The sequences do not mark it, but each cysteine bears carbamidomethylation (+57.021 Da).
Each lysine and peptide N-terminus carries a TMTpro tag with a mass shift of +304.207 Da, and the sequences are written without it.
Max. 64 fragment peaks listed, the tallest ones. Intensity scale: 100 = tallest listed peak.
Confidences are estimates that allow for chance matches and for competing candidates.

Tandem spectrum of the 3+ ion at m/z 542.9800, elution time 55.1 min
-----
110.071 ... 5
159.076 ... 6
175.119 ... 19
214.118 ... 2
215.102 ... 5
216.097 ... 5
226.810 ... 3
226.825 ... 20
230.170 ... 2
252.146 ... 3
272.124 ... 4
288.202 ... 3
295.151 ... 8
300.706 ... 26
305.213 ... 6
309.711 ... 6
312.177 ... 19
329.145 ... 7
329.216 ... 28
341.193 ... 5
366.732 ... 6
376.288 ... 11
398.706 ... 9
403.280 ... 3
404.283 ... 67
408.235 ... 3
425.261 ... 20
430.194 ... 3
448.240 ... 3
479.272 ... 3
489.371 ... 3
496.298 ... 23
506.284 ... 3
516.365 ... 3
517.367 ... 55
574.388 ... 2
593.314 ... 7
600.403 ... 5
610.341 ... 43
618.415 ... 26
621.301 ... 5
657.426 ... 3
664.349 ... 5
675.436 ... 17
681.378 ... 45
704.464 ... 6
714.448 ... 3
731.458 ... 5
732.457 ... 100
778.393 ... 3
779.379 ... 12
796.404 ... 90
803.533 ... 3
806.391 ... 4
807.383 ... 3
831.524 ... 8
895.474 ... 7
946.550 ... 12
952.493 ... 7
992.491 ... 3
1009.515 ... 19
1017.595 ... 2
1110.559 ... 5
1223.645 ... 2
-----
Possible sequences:
  VLTGGVDANALHR (0.99)
PTMs: only the fixed ones
Calculated monoisotopic mass: 1625.9174 Da
Backbone bonds with an ion: 12 of 12
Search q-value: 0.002
Interpreted peaks:
110.071  imm. H
159.076  int(TG)
175.119  y1
214.118  int(GGV)
215.102  int(VD)
216.097  int(TGG)
272.124  int(GVD)
295.151  y2-NH3
305.213  tag ion
312.177  y2
329.145  int(GGVD)
341.193  y6^2+
376.288  a1
398.706  y7^2+
404.283  b1
408.235  y3-NH3
425.261  y3
448.240  y8^2+
479.272  y4-NH3
489.371  a2
496.298  y4
517.367  b2
593.314  y5-NH3
600.403  b3-H2O
610.341  y5
618.415  b3
657.426  b4-H2O
664.349  y6-NH3
675.436  b4
681.378  y6
704.464  a5
714.448  b5-H2O
732.457  b5
778.393  y7-H2O
779.379  y7-NH3
796.404  y7
803.533  a6
831.524  b6
895.474  y8
946.550  b7
952.493  y9
992.491  y10-NH3
1009.515  y10
1017.595  b8
1110.559  y11
1223.645  y12

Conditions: The proteins were cleaved with trypsin. Acquisition was done on Orbitrap Fusion Lumos.